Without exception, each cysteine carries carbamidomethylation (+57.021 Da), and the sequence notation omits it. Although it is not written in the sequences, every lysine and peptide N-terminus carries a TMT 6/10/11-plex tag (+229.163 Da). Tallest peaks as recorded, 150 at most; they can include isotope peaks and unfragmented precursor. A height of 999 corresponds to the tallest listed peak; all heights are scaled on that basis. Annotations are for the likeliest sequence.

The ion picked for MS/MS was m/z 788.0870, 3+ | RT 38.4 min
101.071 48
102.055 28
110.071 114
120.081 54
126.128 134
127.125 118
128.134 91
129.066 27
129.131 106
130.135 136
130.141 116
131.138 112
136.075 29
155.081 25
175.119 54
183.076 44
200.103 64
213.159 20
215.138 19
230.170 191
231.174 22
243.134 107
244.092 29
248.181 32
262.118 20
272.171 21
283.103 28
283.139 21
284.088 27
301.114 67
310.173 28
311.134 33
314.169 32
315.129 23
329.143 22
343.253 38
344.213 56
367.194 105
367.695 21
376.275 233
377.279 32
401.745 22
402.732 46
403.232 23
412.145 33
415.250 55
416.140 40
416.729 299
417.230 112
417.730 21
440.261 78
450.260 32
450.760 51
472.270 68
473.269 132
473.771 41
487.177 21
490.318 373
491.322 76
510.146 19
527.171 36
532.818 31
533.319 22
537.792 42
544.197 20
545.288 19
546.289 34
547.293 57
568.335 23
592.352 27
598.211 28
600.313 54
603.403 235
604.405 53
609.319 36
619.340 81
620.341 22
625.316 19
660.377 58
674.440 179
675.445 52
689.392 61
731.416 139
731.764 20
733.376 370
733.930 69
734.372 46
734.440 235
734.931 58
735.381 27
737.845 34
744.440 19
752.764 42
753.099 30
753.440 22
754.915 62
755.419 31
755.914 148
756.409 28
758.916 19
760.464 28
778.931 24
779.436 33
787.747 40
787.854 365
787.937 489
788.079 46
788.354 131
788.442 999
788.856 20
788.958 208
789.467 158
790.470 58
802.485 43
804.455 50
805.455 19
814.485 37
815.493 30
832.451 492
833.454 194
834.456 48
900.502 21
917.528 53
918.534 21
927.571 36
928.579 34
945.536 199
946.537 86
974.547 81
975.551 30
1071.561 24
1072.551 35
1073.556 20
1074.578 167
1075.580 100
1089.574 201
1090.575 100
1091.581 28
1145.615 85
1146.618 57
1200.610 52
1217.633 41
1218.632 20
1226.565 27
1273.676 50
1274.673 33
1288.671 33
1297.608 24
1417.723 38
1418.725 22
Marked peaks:
y1 376.275
y2 490.318
y3 603.403
y4 674.440
y6 917.528
y7 974.547
y8 1089.574
y8^2 545.288
y9 1217.633
y9^2 609.319
y10 1288.671
y11 1417.723
b1 344.213
b2 415.250
b3 472.270
b4 619.340
b5 733.376
b6 832.451
b7 945.536
b8 1074.578
b9 1145.615
b10 1273.676
y6-NH3 900.502
y6-H2O^2 450.260
y8-H2O 1071.561
y8-NH3 1072.551
y9-NH3 1200.610
y9-H2O^2 600.313
a6 804.455
p^3 788.079
internal AG 129.066
internal AQ 200.103
internal VI 213.159
internal IE-CO 215.138
internal IE 243.134
internal QD 244.092
internal FN 262.118
internal QDG 301.114
internal EAQ-H2O 311.134
internal IEA 314.169
internal AQD 315.129
internal EAQ 329.143
internal DGQD 416.140
Q immonium 101.071
E immonium 102.055
F immonium 120.081
cleaved tag 230.170
reporter ion 126.128
reporter ion 127.125
reporter ion 128.134
reporter ion 129.131
reporter ion 130.135
reporter ion 130.141
reporter ion 131.138
cleaved tag M+1 231.174
y1 M+1 377.279
y2 M+1 491.322
y3 M+1 604.405
b4 M+1 620.341
y4 M+1 675.445
a6 M+1 805.455
b6 M+1 833.454
b6 M+2 834.456
y6 M+1 918.534
b7 M+1 946.537
y7 M+1 975.551
y8-NH3 M+1 1073.556
b8 M+1 1075.580
y8 M+1 1090.575
y8 M+2 1091.581
b9 M+1 1146.618
y9 M+1 1218.632
b10 M+1 1274.673
y11 M+1 1418.725
Potential peptides:
- NAGFNVIEAQDGQDALNK: 99%
Precursor mass error: +2.6 ppm
Intensity explained: 52%
Cleavages seen: 16 of 17
From protein: Response regulator (DQK91_07230, A0A6P1ZM92)
Taxon: Oceanidesulfovibrio marinus
Stretches of unproven order: Q13-D14

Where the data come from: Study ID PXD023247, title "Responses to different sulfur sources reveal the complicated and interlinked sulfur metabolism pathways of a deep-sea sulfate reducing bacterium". Species: Oceanidesulfovibrio marinus. The protein sample was treated with trypsin for digestion. Fragmentation: HCD; instrument: Q Exactive Plus.